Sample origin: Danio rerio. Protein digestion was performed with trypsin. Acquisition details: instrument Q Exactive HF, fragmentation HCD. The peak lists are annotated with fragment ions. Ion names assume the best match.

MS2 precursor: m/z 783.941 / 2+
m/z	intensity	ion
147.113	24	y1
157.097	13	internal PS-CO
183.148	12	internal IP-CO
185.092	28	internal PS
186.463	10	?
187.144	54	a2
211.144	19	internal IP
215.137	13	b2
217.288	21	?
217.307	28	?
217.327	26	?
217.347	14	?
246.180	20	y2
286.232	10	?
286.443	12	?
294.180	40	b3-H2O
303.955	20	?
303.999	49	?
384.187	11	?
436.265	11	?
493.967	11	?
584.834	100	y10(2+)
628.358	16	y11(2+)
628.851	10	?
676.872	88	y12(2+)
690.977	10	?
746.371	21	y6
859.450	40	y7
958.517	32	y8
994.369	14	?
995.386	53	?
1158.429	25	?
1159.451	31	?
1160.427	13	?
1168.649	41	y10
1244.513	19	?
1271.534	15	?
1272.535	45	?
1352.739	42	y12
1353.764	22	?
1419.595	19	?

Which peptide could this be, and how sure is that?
{"TIPSPLVLNQEEVK": "high, 99%"}

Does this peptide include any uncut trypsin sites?
Count: 0.